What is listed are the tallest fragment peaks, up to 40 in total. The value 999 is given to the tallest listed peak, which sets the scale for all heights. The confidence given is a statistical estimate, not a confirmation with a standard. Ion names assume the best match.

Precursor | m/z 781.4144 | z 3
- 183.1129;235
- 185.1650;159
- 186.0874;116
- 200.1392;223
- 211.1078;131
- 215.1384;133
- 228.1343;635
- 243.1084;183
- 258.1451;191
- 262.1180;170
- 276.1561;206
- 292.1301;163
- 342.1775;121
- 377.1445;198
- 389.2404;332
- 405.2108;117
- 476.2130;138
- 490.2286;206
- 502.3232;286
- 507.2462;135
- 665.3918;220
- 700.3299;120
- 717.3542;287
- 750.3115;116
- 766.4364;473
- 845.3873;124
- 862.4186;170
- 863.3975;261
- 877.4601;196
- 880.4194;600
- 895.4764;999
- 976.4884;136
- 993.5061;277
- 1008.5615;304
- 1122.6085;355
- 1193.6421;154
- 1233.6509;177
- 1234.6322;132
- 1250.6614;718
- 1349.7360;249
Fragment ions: 276.1561 y2, 389.2404 y3, 502.3232 y4, 665.3918 y5, 766.4364 y6, 895.4764 y7, 1008.5615 y8, 1122.6085 y9, 1193.6421 y10, 1250.6614 y11, 1349.7360 y12, 877.4601 y16++, 228.1343 b2, 490.2286 b4, 717.3542 b7, 880.4194 b8, 993.5061 b9, 258.1451 y2-H2O, 1233.6509 y11-NH3, 211.1078 b2-NH3, 700.3299 b7-NH3, 862.4186 b8-H2O, 863.3975 b8-NH3, 976.4884 b9-NH3, 200.1392 a2, 186.0874 int AN, 243.1084 int GAN, 262.1180 int NF, 292.1301 int AGY, 342.1775 int VGAN, 377.1445 int NFD, 405.2108 int AGYI, 476.2130 int NFDV, 507.2462 int IETY
Proposed sequence: INFDVAGYIVGANIETYLLEK
Posterior probability: 99%
Competing matches: none
PTMs: none
Elemental formula: C109H168N24O33
Monoisotopic mass: 2341.2206 Da
Mass error: +0.3 ppm
Backbone bonds with an ion: 16 of 20
From protein: Myosin-14 (MYH14, Q7Z406)
Position in protein: 268-288
Protein's organism: Homo sapiens
Precursor neutral mass: 2341.221 Da

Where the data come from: Sample from Homo sapiens. Experimental condition: material: cell line; strain: OVKATE. Enzyme used for proteolysis: trypsin. Fragmentation = HCD.